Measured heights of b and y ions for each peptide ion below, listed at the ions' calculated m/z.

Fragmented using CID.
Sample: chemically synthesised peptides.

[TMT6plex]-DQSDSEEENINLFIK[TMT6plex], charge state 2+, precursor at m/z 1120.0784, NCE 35
1) 345.20 <100> [b1]
2) 376.28 <549> [y1]
3) 473.26 <300> [b2]
4) 489.36 <260> [y2]
5) 545.84 <20> [y7 2+]
6) 560.29 <160> [b3]
7) 636.43 <340> [y3]
8) 675.31 <999> [b4]
9) 749.51 <280> [y4]
10) 762.35 <110> [b5]
11) 863.56 <549> [y5]
12) 891.39 <340> [b6]
13) 947.98 <10> [y14 2+]
14) 976.64 <250> [y6]
15) 1020.43 <549> [b7]
16) 1090.68 <470> [y7]
17) 1149.47 <400> [b8]
18) 1219.72 <240> [y8]
19) 1263.52 <230> [b9]
20) 1348.77 <200> [y9]
21) 1376.60 <290> [b10]
22) 1477.81 <70> [y10]
23) 1490.64 <190> [b11]
24) 1564.84 <729> [y11]
25) 1603.73 <240> [b12]
26) 1679.87 <100> [y12]
27) 1750.80 <180> [b13]
28) 1766.90 <150> [y13]
29) 1863.88 <270> [b14]
30) 1894.96 <40> [y14]

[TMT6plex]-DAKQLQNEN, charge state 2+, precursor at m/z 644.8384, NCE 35
1) 262.10 <30> [y2]
2) 336.70 <10> [b4 2+]
3) 345.20 <90> [b1]
4) 376.15 <110> [y3]
5) 416.23 <30> [b2]
6) 457.27 <60> [b6 2+]
7) 472.74 <20> [y8 2+]
8) 504.20 <120> [y4]
9) 514.29 <90> [b7 2+]
10) 544.33 <250> [b3]
11) 578.81 <999> [b8 2+]
12) 617.29 <170> [y5]
13) 672.39 <160> [b4]
14) 745.35 <180> [y6]
15) 785.47 <300> [b5]
16) 913.53 <390> [b6]
17) 944.48 <60> [y8]
18) 1027.57 <100> [b7]

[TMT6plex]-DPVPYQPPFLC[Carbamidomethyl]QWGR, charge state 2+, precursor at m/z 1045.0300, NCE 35
1) 345.20 <360> [b1]
2) 418.22 <10> [y3]
3) 442.25 <110> [b2]
4) 541.32 <589> [b3]
5) 546.28 <40> [y4]
6) 580.79 <70> [y9 2+]
7) 638.37 <30> [b4]
8) 706.31 <70> [y5]
9) 774.87 <60> [y12 2+]
10) 801.43 <160> [b5]
11) 819.39 <80> [y6]
12) 824.41 <10> [y13 2+]
13) 872.94 <80> [y14 2+]
14) 929.49 <689> [b6]
15) 966.46 <40> [y7]
16) 1026.55 <30> [b7]
17) 1063.51 <70> [y8]
18) 1160.57 <999> [y9]
19) 1270.67 <40> [b9]
20) 1288.63 <110> [y10]
21) 1383.75 <30> [b10]
22) 1451.69 <50> [y11]
23) 1543.78 <10> [b11]
24) 1548.74 <879> [y12]
25) 1647.81 <20> [y13]
26) 1671.84 <20> [b12]
27) 1744.86 <509> [y14]
28) 1914.94 <10> [b14]

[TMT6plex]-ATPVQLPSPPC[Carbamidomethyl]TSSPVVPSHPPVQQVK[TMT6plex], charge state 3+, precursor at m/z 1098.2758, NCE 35
1) 376.28 <60> [y1]
2) 402.26 <80> [b2]
3) 475.34 <30> [y2]
4) 581.35 <40> [y8 2+]
5) 598.38 <50> [b4]
6) 603.40 <50> [y3]
7) 673.39 <320> [y10 2+]
8) 722.93 <70> [y11 2+]
9) 726.43 <260> [b5]
10) 731.46 <40> [y4]
11) 772.46 <10> [y12 2+]
12) 820.99 <180> [y13 2+]
13) 830.53 <20> [y5]
14) 839.52 <609> [b6]
15) 864.50 <60> [y14 2+]
16) 908.02 <20> [y15 2+]
17) 927.58 <100> [y6]
18) 936.57 <50> [b7]
19) 958.54 <20> [y16 2+]
20) 1023.60 <480> [b8]
21) 1024.64 <999> [y7]
22) 1038.56 <40> [y17 2+]
23) 1087.09 <40> [y18 2+]
24) 1120.66 <30> [b9]
25) 1135.10 <270> [b20 2+]
26) 1161.69 <40> [y8]
27) 1179.13 <30> [y20 2+]
28) 1183.62 <40> [b21 2+]
29) 1217.71 <10> [b10]
30) 1227.65 <699> [y21 2+]
31) 1248.73 <40> [y9]
32) 1284.20 <90> [y22 2+]
33) 1345.78 <729> [y10]
34) 1348.23 <20> [y23 2+]
35) 1377.74 <20> [b11]
36) 1409.74 <50> [b25 2+]
37) 1444.85 <70> [y11]
38) 1446.29 <190> [y25 2+]
39) 1459.28 <70> [b26 2+]
40) 1478.79 <40> [b12]
41) 1496.81 <40> [y26 2+]
42) 1543.92 <20> [y12]
43) 1565.82 <50> [b13]
44) 1640.97 <80> [y13]
45) 1652.85 <140> [b14]
46) 1728.00 <20> [y14]
47) 1848.97 <50> [b16]
48) 1948.04 <190> [b17]

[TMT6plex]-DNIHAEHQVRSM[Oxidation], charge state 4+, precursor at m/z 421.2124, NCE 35
1) 166.05 <18> [y1]
2) 253.09 <36> [y2]
3) 318.66 <127> [y5 2+]
4) 345.20 <200> [b1]
5) 349.51 <272> [b7 3+]
6) 355.20 <454> [b4 2+]
7) 370.84 <291> [y9 3+]
8) 387.19 <109> [y6 2+]
9) 390.71 <182> [b5 2+]
10) 392.20 <563> [b8 3+]
11) 408.54 <836> [y10 3+]
12) 409.19 <999> [y3]
13) 425.22 <18> [b9 3+]
14) 446.55 <73> [y11 3+]
15) 451.71 <54> [y7 2+]
16) 455.24 <327> [b6 2+]
17) 459.24 <309> [b2]
18) 477.25 <73> [b10 3+]
19) 487.23 <400> [y8 2+]
20) 506.27 <73> [b11 3+]
21) 508.25 <345> [y4]
22) 523.76 <963> [b7 2+]
23) 555.76 <400> [y9 2+]
24) 572.32 <363> [b3]
25) 587.79 <91> [b8 2+]
26) 636.31 <145> [y5]
27) 637.33 <54> [b9 2+]
28) 709.38 <36> [b4]
29) 780.42 <36> [b5]
30) 909.46 <91> [b6]

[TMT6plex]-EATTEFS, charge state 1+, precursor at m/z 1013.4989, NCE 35
1) 359.21 <110> [b1]
2) 430.25 <120> [b2]
3) 531.30 <170> [b3]
4) 632.35 <210> [b4]
5) 761.39 <999> [b5]
6) 908.46 <909> [b6]

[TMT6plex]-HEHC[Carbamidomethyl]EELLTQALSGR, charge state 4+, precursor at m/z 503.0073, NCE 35
1) 175.12 <20> [y1]
2) 211.78 <50> [b3 3+]
3) 216.63 <30> [y4 2+]
4) 232.14 <80> [y2]
5) 248.64 <50> [b2 2+]
6) 252.15 <30> [y5 2+]
7) 316.18 <60> [y6 2+]
8) 317.17 <20> [b3 2+]
9) 319.17 <330> [y3]
10) 366.70 <80> [y7 2+]
11) 367.23 <30> [b1]
12) 388.85 <20> [b7 3+]
13) 397.18 <20> [b4 2+]
14) 423.25 <20> [y8 2+]
15) 426.54 <90> [b8 3+]
16) 432.26 <470> [y4]
17) 460.23 <490> [b9 3+]
18) 461.71 <30> [b5 2+]
19) 479.79 <10> [y9 2+]
20) 526.59 <999> [b11 3+]
21) 544.31 <20> [y10 2+]
22) 564.29 <250> [b12 3+]
23) 582.77 <360> [b7 2+]
24) 593.30 <290> [b13 3+]
25) 612.30 <30> [b14 3+]
26) 631.35 <110> [y6]
27) 633.33 <10> [b3]
28) 639.31 <789> [b8 2+]
29) 689.83 <170> [b9 2+]
30) 732.40 <20> [y7]
31) 753.86 <200> [b10 2+]
32) 789.38 <260> [b11 2+]

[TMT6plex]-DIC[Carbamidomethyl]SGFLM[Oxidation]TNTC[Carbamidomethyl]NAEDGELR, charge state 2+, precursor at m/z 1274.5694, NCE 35
1) 458.28 <143> [b2]
2) 474.27 <999> [y4]
3) 589.29 <214> [y5]
4) 618.31 <214> [b3]
5) 705.34 <143> [b4]
6) 718.34 <71> [y6]
7) 762.37 <214> [b5]
8) 789.37 <143> [y7]
9) 903.42 <143> [y8]
10) 909.43 <571> [b6]
11) 1022.52 <642> [b7]
12) 1063.45 <214> [y9]
13) 1164.49 <214> [y10]
14) 1169.55 <143> [b8]
15) 1278.54 <71> [y11]
16) 1379.59 <357> [y12]
17) 1384.64 <71> [b10]
18) 1526.62 <143> [y13]
19) 1639.71 <143> [y14]